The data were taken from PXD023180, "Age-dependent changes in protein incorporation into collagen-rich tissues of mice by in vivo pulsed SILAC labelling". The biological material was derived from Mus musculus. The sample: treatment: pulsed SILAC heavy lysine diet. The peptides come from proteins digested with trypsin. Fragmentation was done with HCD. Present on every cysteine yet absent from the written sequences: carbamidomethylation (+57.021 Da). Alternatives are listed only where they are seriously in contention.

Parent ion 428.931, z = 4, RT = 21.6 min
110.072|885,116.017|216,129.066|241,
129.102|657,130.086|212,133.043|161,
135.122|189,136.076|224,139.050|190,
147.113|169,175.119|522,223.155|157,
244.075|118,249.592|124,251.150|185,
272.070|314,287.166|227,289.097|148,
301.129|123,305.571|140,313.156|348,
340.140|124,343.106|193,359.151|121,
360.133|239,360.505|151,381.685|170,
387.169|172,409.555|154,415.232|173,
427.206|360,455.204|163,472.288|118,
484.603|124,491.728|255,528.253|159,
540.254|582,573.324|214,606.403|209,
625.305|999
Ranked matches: {"QCACNPGYHPTHDR": "99%"}
Molecular formula: C69H101N25O23S2
Cleavages seen: 9 of 13
From protein: Fibrillin-1 (Fbn1, Q61554)
Protein positions: 1181-1194
Observed mass: 1711.695 Da
Matched peaks:
y(1)+ 175.119
y(3)+ 427.206
y(4)+ 528.253
y(5)+ 625.305
y(5)++ 313.156
y(6)++ 381.685
y(8)++ 491.728
y(9)++ 540.254
y(9)+++ 360.505
b(2)+ 289.097
b(3)+ 360.133
b(2)-NH3+ 272.070
b(3)-NH3+ 343.106
int. YH 301.129
int. PGYH 455.204
imm(H) 110.072
imm(C(cam)) 133.043
imm(Y) 136.076